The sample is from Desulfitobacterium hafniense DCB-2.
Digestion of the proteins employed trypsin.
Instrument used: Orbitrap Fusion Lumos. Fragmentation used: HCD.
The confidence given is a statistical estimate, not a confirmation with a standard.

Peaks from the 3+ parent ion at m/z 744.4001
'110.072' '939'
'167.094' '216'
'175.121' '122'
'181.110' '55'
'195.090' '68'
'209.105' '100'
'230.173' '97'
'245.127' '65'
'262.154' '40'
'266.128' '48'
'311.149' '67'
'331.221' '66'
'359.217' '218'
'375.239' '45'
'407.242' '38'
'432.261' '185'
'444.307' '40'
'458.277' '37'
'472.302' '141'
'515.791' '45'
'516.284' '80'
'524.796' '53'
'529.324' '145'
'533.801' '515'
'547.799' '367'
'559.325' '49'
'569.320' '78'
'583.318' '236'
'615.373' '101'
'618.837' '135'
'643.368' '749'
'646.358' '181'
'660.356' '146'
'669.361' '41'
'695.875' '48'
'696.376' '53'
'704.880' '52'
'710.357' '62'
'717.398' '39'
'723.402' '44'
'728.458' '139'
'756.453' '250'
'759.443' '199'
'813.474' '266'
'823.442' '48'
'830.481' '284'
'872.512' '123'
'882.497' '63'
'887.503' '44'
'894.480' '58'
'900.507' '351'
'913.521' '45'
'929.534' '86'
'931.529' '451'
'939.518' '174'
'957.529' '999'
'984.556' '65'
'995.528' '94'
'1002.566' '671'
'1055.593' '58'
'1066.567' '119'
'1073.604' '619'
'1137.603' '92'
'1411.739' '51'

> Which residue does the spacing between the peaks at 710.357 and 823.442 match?
Observed 113.085, residue mass 113.084, matched to leucine or isoleucine (L/I).

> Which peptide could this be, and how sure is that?
(+229.16)-EIGNIGSGHAATALSTM(+15.99)LSR [99%]

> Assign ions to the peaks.
110.072 = imm. H; 167.094 = GH-28 internal; 175.121 = y1; 181.110 = HA-28 internal; 195.090 = GH internal; 209.105 = HA internal; 230.173 = tag ion; 245.127 = y2-17; 262.154 = y2; 266.128 = GHA internal; 331.221 = a1; 359.217 = b1; 375.239 = y3; 444.307 = a2; 458.277 = y4-64; 472.302 = b2; 529.324 = b3; 547.799 = b9^2; 559.325 = y5-64; 583.318 = b10^2; 615.373 = a4; 618.837 = b11^2; 643.368 = b4; 646.358 = y6-64; 660.356 = b12-18^2; 669.361 = b12^2; 695.875 = b13-18^2; 696.376 = b13-18^2 13C; 704.880 = b13^2; 710.357 = y6; 728.458 = a5; 756.453 = b5; 759.443 = y7-64; 813.474 = b6; 823.442 = y7; 830.481 = y8-64; 872.512 = a7; 882.497 = b7-18; 894.480 = y8; 900.507 = b7; 929.534 = a8; 931.529 = y9-64; 939.518 = b8-18; 957.529 = b8; 995.528 = y9; 1002.566 = y10-64; 1066.567 = y10; 1073.604 = y11-64; 1137.603 = y11; 1411.739 = y15-64

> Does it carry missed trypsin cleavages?
Missed sites: 0.

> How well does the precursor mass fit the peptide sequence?
Error in ppm: +9.2 (calculated m/z 744.3932).